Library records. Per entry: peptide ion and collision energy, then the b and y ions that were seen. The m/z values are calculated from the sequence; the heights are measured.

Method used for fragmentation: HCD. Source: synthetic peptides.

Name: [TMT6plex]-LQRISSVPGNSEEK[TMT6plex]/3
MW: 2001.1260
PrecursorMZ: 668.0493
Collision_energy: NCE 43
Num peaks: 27
314.211 400 b3 2+
343.254 400 b1
370.753 50 b4 2+
376.276 999 y1
414.269 190 b5 2+
457.785 619 b6 2+
471.313 310 b2
495.259 110 y7 2+
505.318 829 y2
507.319 180 b7 2+
555.845 40 b8 2+
584.356 130 b9 2+
627.414 160 b3
634.361 330 y3
641.377 140 b10 2+
684.893 50 b11 2+
721.393 400 y4
749.415 60 b12 2+
813.936 30 b13 2+
827.530 70 b5
835.436 160 y5
892.457 360 y6
914.562 290 b6
989.510 470 y7
1013.630 160 b7
1167.705 40 b9
1281.748 40 b10

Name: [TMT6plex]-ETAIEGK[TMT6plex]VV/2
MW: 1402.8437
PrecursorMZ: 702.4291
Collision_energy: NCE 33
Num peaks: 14
359.213 450 b1
460.260 190 b2
531.298 290 b3
574.413 60 y3
594.355 619 b7 2+
631.434 470 y4
643.890 999 b8 2+
644.382 759 b4
760.477 310 y5
773.424 340 b5
830.446 60 b6
873.561 180 y6
944.598 170 y7
1045.646 290 y8

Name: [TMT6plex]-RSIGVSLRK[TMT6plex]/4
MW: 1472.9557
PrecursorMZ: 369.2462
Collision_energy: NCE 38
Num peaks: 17
193.639 320 b1 2+
237.155 130 b2 2+
322.208 260 b4 2+
366.750 270 y4 2+
366.903 110 b8 3+
371.742 240 b5 2+
376.276 679 y1
415.258 649 b6 2+
416.284 150 y5 2+
444.795 999 y6 2+
471.800 120 b7 2+
473.303 120 b2
501.337 120 y7 2+
544.853 150 y8 2+
549.851 40 b8 2+
643.409 50 b4
829.509 60 b6

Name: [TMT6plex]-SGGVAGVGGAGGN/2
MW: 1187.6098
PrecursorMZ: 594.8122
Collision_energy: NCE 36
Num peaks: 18
133.061 420 y1
190.082 150 y2
247.104 210 y3
317.202 40 b1
318.141 70 y4
374.224 20 b2
375.162 50 y5
431.245 100 b3
432.184 80 y6
530.314 300 b4
601.351 300 b5
658.372 999 b6
757.441 330 b7
814.462 170 b8
871.484 240 b9
942.521 100 b10
999.542 60 b11
1056.564 20 b12